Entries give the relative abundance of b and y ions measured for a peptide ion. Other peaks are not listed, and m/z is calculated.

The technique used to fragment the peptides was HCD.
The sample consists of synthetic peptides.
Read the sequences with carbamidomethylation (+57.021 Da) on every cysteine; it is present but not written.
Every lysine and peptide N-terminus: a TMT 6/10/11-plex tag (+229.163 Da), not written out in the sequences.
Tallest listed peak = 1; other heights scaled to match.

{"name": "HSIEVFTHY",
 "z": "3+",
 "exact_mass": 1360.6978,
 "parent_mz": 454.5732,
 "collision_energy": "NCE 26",
 "moz": [182.0812, 184.1182, 227.6342, 284.1317, 284.1762, 319.1401, 333.6659, 348.6975, 367.2291, 398.2318, 420.1878, 454.2611, 471.7660, 522.2898, 567.2562, 567.3452, 666.3246, 696.3878, 795.3672, 908.4512, 942.5247, 1043.5723],
 "I": [0.330, 0.050, 0.180, 0.050, 0.130, 0.340, 0.030, 0.470, 0.290, 0.160, 0.200, 1.000, 0.050, 0.030, 0.410, 0.200, 0.410, 0.350, 0.570, 0.030, 0.030, 0.030],
 "ann": ["y1", "b1(2+)", "b2(2+)", "y4(2+)", "b3(2+)", "y2", "y5(2+)", "b4(2+)", "b1", "b5(2+)", "y3", "b2", "b6(2+)", "b7(2+)", "y4", "b3", "y5", "b4", "y6", "y7", "b6", "b7"]}

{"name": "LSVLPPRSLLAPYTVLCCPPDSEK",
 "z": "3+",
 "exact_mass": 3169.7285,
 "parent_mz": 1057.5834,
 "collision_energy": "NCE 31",
 "moz": [343.2543, 376.2757, 402.7187, 430.2863, 451.2451, 505.3183, 529.3547, 531.2604, 592.3503, 642.4388, 653.4265, 688.9450, 707.3773, 737.4714, 804.4301, 819.0031, 869.5269, 897.9338, 901.4828, 919.0611, 975.6031, 1055.6184, 1061.5134, 1135.6338, 1221.5441, 1265.1558, 1290.2000, 1334.6282, 1376.8827, 1414.7480, 1433.6967],
 "I": [0.170, 0.170, 0.040, 0.060, 0.480, 0.060, 0.100, 0.090, 0.350, 0.310, 0.040, 0.150, 0.050, 0.030, 0.220, 0.070, 0.170, 0.040, 1.000, 0.350, 0.320, 0.180, 0.270, 0.260, 0.290, 0.130, 0.060, 0.130, 0.120, 0.090, 0.050],
 "ann": ["b1", "y1", "y5(2+)", "b2", "y6(2+)", "y2", "b3", "y7(2+)", "y3", "b4", "b10(2+)", "b11(2+)", "y4", "b12(2+)", "y5", "b13(2+)", "b14(2+)", "y13(2+)", "y6", "b15(2+)", "b16(2+)", "b17(2+)", "y7", "b18(2+)", "y8", "y20(2+)", "b21(2+)", "y9", "b11", "y23(2+)", "y10"]}

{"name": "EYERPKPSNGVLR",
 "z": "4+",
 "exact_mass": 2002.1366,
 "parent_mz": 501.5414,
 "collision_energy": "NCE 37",
 "moz": [175.1190, 288.2030, 359.2128, 371.7140, 387.2714, 399.5819, 404.2136, 421.2484, 444.2929, 451.6156, 482.6100, 494.6299, 520.6243, 522.2761, 539.6314, 548.9843, 550.3429, 558.3358, 572.6542, 598.8693, 610.3489, 645.3679, 651.3187, 723.4113, 742.4206, 807.4199, 808.9435, 822.9728, 858.4777, 904.4726],
 "I": [0.810, 0.083, 0.274, 0.095, 0.083, 0.036, 0.440, 0.083, 0.155, 0.190, 0.036, 0.036, 0.107, 0.369, 0.631, 0.250, 0.131, 0.167, 0.476, 1.000, 0.512, 0.214, 0.345, 0.024, 0.619, 0.024, 0.238, 0.071, 0.095, 0.048],
 "ann": ["y1", "y2", "b1", "y7(2+)", "y3", "y9(3+)", "b4(2+)", "b6(3+)", "y4", "y10(3+)", "b8(3+)", "y11(3+)", "b9(3+)", "b2", "b10(3+)", "y12(3+)", "y8(2+)", "y5", "b11(3+)", "y9(2+)", "b12(3+)", "y6", "b3", "b8(2+)", "y7", "b4", "b10(2+)", "y12(2+)", "b11(2+)", "b5"]}

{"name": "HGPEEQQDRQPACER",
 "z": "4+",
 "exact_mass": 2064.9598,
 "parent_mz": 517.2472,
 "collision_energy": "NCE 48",
 "moz": [175.1190, 184.1182, 212.6289, 261.1553, 304.1616, 316.6447, 325.6766, 367.2291, 390.1979, 424.2506, 454.2272, 458.7245, 464.1922, 516.2380, 535.2293, 580.2673, 632.2820, 644.2966, 650.3459, 653.8205, 708.8179, 760.3406, 773.3392, 779.3885],
 "I": [0.530, 0.820, 0.190, 0.080, 0.100, 0.020, 0.140, 0.620, 0.040, 1.000, 0.030, 0.210, 0.130, 0.030, 0.160, 0.030, 0.490, 0.040, 0.100, 0.020, 0.030, 0.110, 0.040, 0.050],
 "ann": ["y1", "b1(2+)", "b2(2+)", "b3(2+)", "y2", "y5(2+)", "b4(2+)", "b1", "b5(2+)", "b2", "b6(2+)", "y7(2+)", "y3", "y8(2+)", "y4", "y9(2+)", "y5", "y10(2+)", "b4", "b9(2+)", "y11(2+)", "y6", "y12(2+)", "b5"]}

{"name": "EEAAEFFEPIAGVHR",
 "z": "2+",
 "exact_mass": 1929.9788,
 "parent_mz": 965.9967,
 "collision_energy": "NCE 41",
 "moz": [175.1190, 312.1779, 359.2128, 411.2463, 468.2677, 488.2554, 539.3049, 559.2925, 630.3297, 652.3889, 749.4417, 759.3722, 906.4406, 1025.5527, 1053.5090, 1172.6211, 1182.5516, 1279.6044, 1301.6637, 1372.7008, 1443.7379],
 "I": [0.840, 0.200, 0.830, 0.060, 0.160, 1.000, 0.170, 0.780, 0.570, 0.040, 0.900, 0.990, 0.550, 0.180, 0.230, 0.140, 0.290, 0.030, 0.050, 0.060, 0.060],
 "ann": ["y1", "y2", "b1", "y3", "y4", "b2", "y5", "b3", "b4", "y6", "y7", "b5", "b6", "y9", "b7", "y10", "b8", "b9", "y11", "y12", "y13"]}

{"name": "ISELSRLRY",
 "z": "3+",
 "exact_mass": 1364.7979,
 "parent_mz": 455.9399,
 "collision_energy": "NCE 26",
 "moz": [182.0812, 343.2543, 404.2454, 430.2863, 451.2664, 458.2767, 512.2827, 514.8187, 559.3289, 672.4130],
 "I": [0.040, 0.090, 0.560, 0.170, 0.160, 0.080, 0.060, 0.050, 1.000, 0.100],
 "ann": ["y1", "b1", "y6(2+)", "b2", "y3", "b6(2+)", "y8(2+)", "b7(2+)", "b3", "b4"]}

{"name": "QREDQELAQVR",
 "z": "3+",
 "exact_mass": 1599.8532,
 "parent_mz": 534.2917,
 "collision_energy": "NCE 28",
 "moz": [175.1190, 257.6686, 274.1874, 322.1899, 358.2288, 379.7034, 402.2459, 443.7326, 473.2831, 508.2539, 564.7960, 586.3671, 600.3145, 622.3231, 664.3438, 713.8781, 715.4097, 758.3994, 843.4683, 958.4952, 1015.5006, 1087.5378, 1128.5847, 1199.6218, 1327.6804],
 "I": [0.280, 0.050, 0.040, 0.060, 0.040, 1.000, 0.070, 0.060, 0.250, 0.260, 0.210, 0.220, 0.260, 0.020, 0.290, 0.100, 0.120, 0.050, 0.390, 0.040, 0.020, 0.030, 0.010, 0.030, 0.020],
 "ann": ["y1", "b2(2+)", "y2", "b3(2+)", "b1", "b4(2+)", "y3", "b5(2+)", "y4", "b6(2+)", "b7(2+)", "y5", "b8(2+)", "y10(2+)", "b9(2+)", "b10(2+)", "y6", "b4", "y7", "y8", "b6", "y9", "b7", "b8", "b9"]}

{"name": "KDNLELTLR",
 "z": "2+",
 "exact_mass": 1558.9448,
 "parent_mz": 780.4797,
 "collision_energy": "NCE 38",
 "moz": [175.1190, 288.2030, 389.2507, 465.2946, 502.3347, 529.8160, 586.3580, 587.4281, 631.3774, 636.8818, 693.4238, 702.4550, 744.4614, 816.4980, 858.5043, 929.5820, 973.5313, 1058.6246, 1171.7087, 1272.7563, 1385.8405],
 "I": [1.000, 0.180, 0.090, 0.240, 0.540, 1.000, 0.420, 0.190, 0.050, 0.350, 0.150, 0.610, 0.160, 0.160, 1.000, 0.110, 0.220, 0.380, 0.110, 0.090, 0.210],
 "ann": ["y1", "y2", "y3", "b4(2+)", "y4", "b5(2+)", "b6(2+)", "b1", "y5", "b7(2+)", "b8(2+)", "b2", "y6", "b3", "y7", "b4", "y8", "b5", "b6", "b7", "b8"]}